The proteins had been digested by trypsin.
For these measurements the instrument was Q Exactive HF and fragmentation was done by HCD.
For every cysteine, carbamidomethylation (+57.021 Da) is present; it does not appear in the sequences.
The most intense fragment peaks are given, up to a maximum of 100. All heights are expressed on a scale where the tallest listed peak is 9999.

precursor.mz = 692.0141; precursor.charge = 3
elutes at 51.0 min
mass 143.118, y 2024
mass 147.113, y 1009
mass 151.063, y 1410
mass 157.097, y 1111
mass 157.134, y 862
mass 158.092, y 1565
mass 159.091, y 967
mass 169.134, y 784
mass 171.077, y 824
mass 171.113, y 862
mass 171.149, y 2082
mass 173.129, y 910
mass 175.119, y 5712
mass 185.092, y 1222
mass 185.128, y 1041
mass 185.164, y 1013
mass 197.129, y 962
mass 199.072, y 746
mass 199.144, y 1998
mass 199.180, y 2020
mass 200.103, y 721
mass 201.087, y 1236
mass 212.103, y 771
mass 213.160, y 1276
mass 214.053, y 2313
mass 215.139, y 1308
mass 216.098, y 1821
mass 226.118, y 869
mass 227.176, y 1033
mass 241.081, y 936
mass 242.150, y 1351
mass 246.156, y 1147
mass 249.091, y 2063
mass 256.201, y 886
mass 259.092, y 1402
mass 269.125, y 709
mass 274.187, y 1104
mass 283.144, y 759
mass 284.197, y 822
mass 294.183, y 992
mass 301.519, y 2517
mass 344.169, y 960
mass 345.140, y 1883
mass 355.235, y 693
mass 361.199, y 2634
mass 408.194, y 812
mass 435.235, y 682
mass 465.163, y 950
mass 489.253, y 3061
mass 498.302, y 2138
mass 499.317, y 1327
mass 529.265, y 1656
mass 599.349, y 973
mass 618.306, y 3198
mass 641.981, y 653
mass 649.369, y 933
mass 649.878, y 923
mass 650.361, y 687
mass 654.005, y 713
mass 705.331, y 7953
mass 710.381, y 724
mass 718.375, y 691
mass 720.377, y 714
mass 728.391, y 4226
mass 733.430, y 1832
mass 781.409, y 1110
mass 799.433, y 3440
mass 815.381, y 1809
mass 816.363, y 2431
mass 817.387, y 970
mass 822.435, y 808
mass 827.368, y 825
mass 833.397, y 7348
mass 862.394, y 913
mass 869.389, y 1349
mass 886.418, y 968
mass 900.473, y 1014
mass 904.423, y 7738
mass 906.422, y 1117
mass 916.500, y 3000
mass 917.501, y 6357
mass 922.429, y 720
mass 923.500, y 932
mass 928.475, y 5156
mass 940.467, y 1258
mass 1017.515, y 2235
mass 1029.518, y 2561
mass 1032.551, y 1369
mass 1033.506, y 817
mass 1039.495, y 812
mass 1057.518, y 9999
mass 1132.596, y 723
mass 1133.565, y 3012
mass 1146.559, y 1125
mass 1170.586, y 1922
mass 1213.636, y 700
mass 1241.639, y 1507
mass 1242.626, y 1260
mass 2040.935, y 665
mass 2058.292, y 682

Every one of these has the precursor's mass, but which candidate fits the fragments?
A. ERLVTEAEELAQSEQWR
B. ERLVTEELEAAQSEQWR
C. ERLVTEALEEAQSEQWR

A, i.e. ERLVTEAEELAQSEQWR. b and y ions matched to peaks: 18 for A, 12 for B and 13 for C.

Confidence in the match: 99%
Ion assignments: 157.134 -> internal LA-CO, 158.092 -> y1-NH3, 159.091 -> imm W, 175.119 -> y1, 185.128 -> internal LA, 185.164 -> internal LV-CO, 200.103 -> internal AQ, 201.087 -> internal EA, 213.160 -> internal LV, 216.098 -> internal QS, 241.081 -> internal EE-H2O, 259.092 -> internal EE, 269.125 -> b2-NH3, 344.169 -> y2-NH3, 345.140 -> internal QSE, 361.199 -> y2, 408.194 -> y6-H2O(2+), 489.253 -> y3, 498.302 -> b4, 529.265 -> b9(2+), 599.349 -> b5, 618.306 -> y4, 705.331 -> y5, 710.381 -> b6-H2O, 728.391 -> b6, 781.409 -> b7-H2O, 799.433 -> b7, 815.381 -> y6-H2O, 816.363 -> y6-NH3, 833.397 -> y6, 886.418 -> y7-H2O, 904.423 -> y7, 928.475 -> b8, 1017.515 -> y8, 1029.518 -> a9, 1039.495 -> b9-H2O, 1057.518 -> b9, 1146.559 -> y9, 1170.586 -> b10, 1213.636 -> a11, 1241.639 -> b11